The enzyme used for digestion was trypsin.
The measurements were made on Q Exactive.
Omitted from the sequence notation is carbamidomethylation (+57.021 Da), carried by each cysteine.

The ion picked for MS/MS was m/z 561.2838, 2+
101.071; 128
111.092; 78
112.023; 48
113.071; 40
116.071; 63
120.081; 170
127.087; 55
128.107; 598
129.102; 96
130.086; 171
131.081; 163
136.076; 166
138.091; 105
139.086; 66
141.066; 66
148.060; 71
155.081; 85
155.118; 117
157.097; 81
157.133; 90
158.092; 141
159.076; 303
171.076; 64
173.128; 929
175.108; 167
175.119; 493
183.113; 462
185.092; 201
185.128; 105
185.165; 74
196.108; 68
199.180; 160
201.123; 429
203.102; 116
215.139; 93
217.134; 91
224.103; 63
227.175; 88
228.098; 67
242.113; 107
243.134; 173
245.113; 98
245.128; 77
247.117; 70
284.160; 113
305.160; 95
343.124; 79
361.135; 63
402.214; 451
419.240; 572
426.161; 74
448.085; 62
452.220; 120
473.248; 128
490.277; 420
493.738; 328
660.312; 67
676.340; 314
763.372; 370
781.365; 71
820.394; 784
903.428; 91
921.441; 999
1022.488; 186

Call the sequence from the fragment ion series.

Precursor m/z = 561.2838, charge = 2+, neutral mass = 1120.553 Da.

From a start of water plus a proton (19.018), the y ions read from the C-terminal end:
y1 175.119: +156.101 = R
y3 419.240: +244.121 = possibly F + P, or L/I + M (order not shown)
y4 490.277: +71.037 = A
y? 676.340: +186.063 = possibly W, or A + D, or E + G (order not shown)
y? 763.372: +87.032 = S
y? 820.394: +57.022 = G
y? 921.441: +101.047 = T
y? 1022.488: +101.047 = T
From: last y ion; to: whole peptide (MH+); difference: 99.07 = V

So far the sequence reads VTTGS[186.063]A[244.121]R, with masses in place of the unread parts.

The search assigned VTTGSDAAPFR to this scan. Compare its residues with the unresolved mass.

Gap 186.063 -> DA (186.064)
Gap 244.121 -> PF (244.121)
The peptide's calculated mass is 1120.551 Da.

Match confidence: near certain
Fragment annotation: 175.119 = y1, 419.240 = y3, 490.277 = y4, 676.340 = y6, 763.372 = y7, 820.394 = y8, 921.441 = y9, 1022.488 = y10, 201.123 = b2, 158.092 = y1-NH3, 305.160 = y2-NH3, 402.214 = y3-NH3, 473.248 = y4-NH3, 903.428 = y9-H2O, 452.220 = y9-H2O++, 183.113 = b2-H2O, 284.160 = b3-H2O, 173.128 = a2, 131.081 = internal TG-CO, 141.066 = internal TG-H2O, 159.076 = internal TG, 175.108 = internal TT-CO, 185.092 = internal TT-H2O, 203.102 = internal TT, 217.134 = internal PF-CO, 245.128 = internal PF, 361.135 = internal TGSD, 120.081 = Imm-F